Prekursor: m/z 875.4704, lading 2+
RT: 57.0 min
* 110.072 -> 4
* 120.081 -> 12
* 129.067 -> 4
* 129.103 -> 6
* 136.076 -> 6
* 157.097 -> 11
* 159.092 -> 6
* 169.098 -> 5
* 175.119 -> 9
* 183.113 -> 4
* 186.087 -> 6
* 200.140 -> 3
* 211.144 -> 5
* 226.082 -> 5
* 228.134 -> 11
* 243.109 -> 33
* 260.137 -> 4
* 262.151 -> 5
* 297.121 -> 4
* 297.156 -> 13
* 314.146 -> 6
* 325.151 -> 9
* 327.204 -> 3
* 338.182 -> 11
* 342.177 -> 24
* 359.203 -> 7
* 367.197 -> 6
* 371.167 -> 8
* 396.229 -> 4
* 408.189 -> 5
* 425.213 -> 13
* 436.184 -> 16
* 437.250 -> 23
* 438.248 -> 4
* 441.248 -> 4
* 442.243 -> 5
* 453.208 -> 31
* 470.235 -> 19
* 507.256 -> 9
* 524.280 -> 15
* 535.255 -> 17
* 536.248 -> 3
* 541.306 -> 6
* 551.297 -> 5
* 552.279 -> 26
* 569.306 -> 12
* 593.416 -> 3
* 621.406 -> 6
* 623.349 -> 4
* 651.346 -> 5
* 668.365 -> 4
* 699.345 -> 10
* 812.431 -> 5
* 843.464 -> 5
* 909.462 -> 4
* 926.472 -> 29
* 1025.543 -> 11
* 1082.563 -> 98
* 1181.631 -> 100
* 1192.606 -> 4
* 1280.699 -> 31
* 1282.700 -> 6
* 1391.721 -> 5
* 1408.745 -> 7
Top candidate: VGANQVVGVNLFDVYR
Certainty: 0.99
Competing matches: -
Molecular formula: C79H124N22O23 | Calculated mass: 1748.9210 Da | Precursor mass error: +3.0 ppm
Explained peaks:
mz,ion
175.119,y1 +R
338.182,y2 +Y
437.250,y3 +V
552.279,y4 +D
699.345,y5 +F
812.431,y6 +L
926.472,y7 +N
1025.543,y8 +V
1082.563,y9 +G
1181.631,y10 +V
1280.699,y11 +V
157.097,b2 +VG
228.134,b3 +A
342.177,b4 +N
470.235,b5 +Q
569.306,b6 +V
535.255,y4-NH3
1391.721,y12-NH3
325.151,b4-NH3
453.208,b5-NH3
551.297,b6-H2O
651.346,b7-NH3
129.103,a2
200.140,a3
442.243,a5
541.306,a6
129.067,internal GA
186.087,internal AN
243.109,internal NQ
314.146,internal ANQ
327.204,internal QVV
371.167,internal GANQ
441.248,internal NQVV
120.081,immonium F
136.076,immonium Y

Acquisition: Digestion was done with trypsin. The peptide ions were fragmented by HCD; the mass spectrometer was Q Exactive.